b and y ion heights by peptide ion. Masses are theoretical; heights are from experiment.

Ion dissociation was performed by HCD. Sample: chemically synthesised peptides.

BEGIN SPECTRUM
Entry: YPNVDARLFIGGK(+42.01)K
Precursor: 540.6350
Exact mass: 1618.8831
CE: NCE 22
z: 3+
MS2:
mz:261.123 | height:13 | id:b2; mz:375.166 | height:2 | id:b3; mz:431.261 | height:8 | id:y4
mz:474.235 | height:4 | id:b4; mz:516.322 | height:92 | id:y9²⁺; mz:538.780 | height:6 | id:b9²⁺
mz:544.345 | height:6 | id:y5; mz:573.835 | height:35 | id:y10²⁺; mz:589.262 | height:29 | id:b5
mz:595.322 | height:4 | id:b10²⁺; mz:623.369 | height:15 | id:y11²⁺; mz:680.391 | height:100 | id:y12²⁺
mz:728.917 | height:75 | id:y13²⁺; mz:737.396 | height:4 | id:b13²⁺
END SPECTRUM

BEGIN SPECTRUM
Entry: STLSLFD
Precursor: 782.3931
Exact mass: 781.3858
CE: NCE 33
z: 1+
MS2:
mz:189.087 | height:71 | id:b2; mz:281.113 | height:100 | id:y2; mz:302.171 | height:39 | id:b3
mz:389.203 | height:93 | id:b4; mz:394.197 | height:7 | id:y3; mz:481.229 | height:7 | id:y4
mz:502.287 | height:12 | id:b5; mz:649.356 | height:5 | id:b6
END SPECTRUM

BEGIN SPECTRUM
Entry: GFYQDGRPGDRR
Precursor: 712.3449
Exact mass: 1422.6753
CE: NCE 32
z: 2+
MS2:
mz:175.119 | height:100 | id:y1; mz:331.220 | height:34 | id:y2; mz:368.160 | height:2 | id:b3
mz:407.226 | height:48 | id:y7²⁺; mz:464.739 | height:2 | id:y8²⁺; mz:600.321 | height:4 | id:y5
mz:625.289 | height:27 | id:b11²⁺; mz:824.369 | height:12 | id:b7; mz:1093.470 | height:52 | id:b10
mz:1249.571 | height:24 | id:b11
END SPECTRUM

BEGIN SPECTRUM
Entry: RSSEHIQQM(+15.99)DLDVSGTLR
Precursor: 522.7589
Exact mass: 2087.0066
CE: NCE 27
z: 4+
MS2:
mz:175.119 | height:3 | id:y1; mz:267.156 | height:4 | id:y5²⁺; mz:288.203 | height:2 | id:y2
mz:316.690 | height:4 | id:y6²⁺; mz:322.830 | height:1 | id:b8³⁺; mz:371.842 | height:5 | id:b9³⁺
mz:389.251 | height:5 | id:y3; mz:410.184 | height:16 | id:b10³⁺; mz:419.712 | height:5 | id:b7²⁺
mz:446.272 | height:33 | id:y4; mz:460.215 | height:2 | id:b4; mz:483.741 | height:13 | id:b8²⁺
mz:486.221 | height:3 | id:b12³⁺; mz:533.304 | height:82 | id:y5; mz:548.255 | height:7 | id:b14³⁺
mz:557.259 | height:12 | id:b9²⁺; mz:597.274 | height:4 | id:b5; mz:614.772 | height:87 | id:b10²⁺
mz:632.373 | height:18 | id:y6; mz:671.314 | height:15 | id:b11²⁺; mz:689.835 | height:8 | id:y12²⁺
mz:710.358 | height:7 | id:b6; mz:728.828 | height:100 | id:b12²⁺; mz:747.400 | height:28 | id:y7
mz:778.362 | height:6 | id:b13²⁺; mz:838.417 | height:4 | id:b7; mz:966.475 | height:1 | id:b8
END SPECTRUM